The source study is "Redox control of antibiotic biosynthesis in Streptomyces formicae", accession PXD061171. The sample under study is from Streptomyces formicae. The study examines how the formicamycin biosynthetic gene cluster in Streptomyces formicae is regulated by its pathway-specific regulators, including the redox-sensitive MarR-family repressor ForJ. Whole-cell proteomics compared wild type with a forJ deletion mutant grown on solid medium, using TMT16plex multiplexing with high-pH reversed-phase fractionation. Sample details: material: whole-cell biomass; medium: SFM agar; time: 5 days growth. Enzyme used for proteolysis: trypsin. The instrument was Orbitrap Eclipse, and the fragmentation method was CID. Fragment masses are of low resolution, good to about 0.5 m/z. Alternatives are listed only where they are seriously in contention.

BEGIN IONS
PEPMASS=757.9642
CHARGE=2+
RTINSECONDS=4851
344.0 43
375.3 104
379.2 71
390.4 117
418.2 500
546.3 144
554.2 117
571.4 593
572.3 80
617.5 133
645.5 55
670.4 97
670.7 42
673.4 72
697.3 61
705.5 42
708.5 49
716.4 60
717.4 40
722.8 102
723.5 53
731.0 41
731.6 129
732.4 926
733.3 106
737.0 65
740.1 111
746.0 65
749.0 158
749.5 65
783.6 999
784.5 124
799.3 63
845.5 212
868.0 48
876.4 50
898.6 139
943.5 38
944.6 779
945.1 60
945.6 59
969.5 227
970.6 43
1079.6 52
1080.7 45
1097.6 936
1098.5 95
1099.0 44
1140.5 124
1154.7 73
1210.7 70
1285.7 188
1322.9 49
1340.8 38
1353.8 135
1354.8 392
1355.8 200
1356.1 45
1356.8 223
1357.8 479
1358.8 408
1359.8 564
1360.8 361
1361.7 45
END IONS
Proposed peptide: (tmtpro)-IQADLVPISVR
Confidence: 99%
Modifications: a TMTpro tag on the N-terminus | Formula: C62[13C]7H120N16[15N]2O19 | Monoisotopic mass: 1513.9153 Da | Precursor mass error: -0.9 ppm | Explained intensity: 58% | Backbone bonds with an ion: 8 of 10 | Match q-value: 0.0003 | Protein match: 3-ketoacyl-CoA thiolase (KY5_6198c, A0A291QI74) | Residues: 193-203 | Species: Streptomyces formicae | Measured neutral mass: 1513.914 Da | Order not fixed by the main ion series: P7-I8, S9-V10
Peak labels: a1 at 390.4, b1 at 418.2, b2 at 546.3, y5-NH3 at 554.2, y5 at 571.4, y5 isotope at 572.3, b3 at 617.5, y6 at 670.4, b4 at 732.4, b4 isotope at 733.3, prec-H2O++ at 749.0, y7 at 783.6, y7 isotope at 784.5, b5 at 845.5, y8 at 898.6, b6 at 944.6, y9 at 969.5, y9 isotope at 970.6, y10-H2O at 1079.6, y10 at 1097.6, y10 isotope at 1098.5, b8 at 1154.7, b10-H2O at 1322.9, b10 at 1340.8